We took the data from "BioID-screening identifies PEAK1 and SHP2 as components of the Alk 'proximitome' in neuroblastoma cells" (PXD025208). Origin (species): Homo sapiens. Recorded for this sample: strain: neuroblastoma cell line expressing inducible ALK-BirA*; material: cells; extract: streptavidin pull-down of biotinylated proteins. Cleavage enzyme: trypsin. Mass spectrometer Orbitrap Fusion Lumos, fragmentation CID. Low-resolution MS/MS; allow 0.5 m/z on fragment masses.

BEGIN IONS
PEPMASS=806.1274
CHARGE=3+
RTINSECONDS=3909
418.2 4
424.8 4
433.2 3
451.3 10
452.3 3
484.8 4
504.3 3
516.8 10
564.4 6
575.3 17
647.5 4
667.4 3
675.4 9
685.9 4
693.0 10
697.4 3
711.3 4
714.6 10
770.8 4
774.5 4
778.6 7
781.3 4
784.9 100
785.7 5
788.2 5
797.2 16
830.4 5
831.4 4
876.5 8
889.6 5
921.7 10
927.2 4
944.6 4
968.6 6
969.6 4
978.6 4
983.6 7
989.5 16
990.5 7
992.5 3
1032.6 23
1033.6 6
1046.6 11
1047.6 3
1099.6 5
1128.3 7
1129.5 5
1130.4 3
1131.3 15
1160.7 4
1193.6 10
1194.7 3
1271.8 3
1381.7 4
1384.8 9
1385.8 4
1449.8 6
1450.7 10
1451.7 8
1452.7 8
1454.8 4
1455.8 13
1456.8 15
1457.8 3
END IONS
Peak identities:
  451.3 y1
  564.4 y2
  424.8 y4 2+
  1032.6 y6
  516.8 y6 2+
  685.9 y9 2+
  714.6 y10 2+
  921.7 y14 2+
  992.5 y16 2+
  433.2 b1
  504.3 b2
  575.3 b3
  876.5 b6
  989.5 b7
  1046.6 b8
  1271.8 b10
  1384.8 b11
  693.0 b11 2+
  784.9 b13 2+
  927.2 b15 2+
  452.3 y1 M+1
  990.5 b7 M+1
  1033.6 y6 M+1
  1047.6 b8 M+1
  1385.8 b11 M+1
Matches:
* [TMTpro]-QAAPGFIGPQLPSHM[Oxidation]IK[TMTpro], 99%
Chemical formula: C98[13C]14H180N24[15N]4O28S | Calculated monoisotopic mass: 2415.3594 Da | Error: +0.4 ppm | Matched intensity: 55% | From protein: Ubiquitin carboxyl-terminal hydrolase 42 (USP42, Q9H9J4) | Position in protein: 446-462 | Neutral mass: 2415.360 Da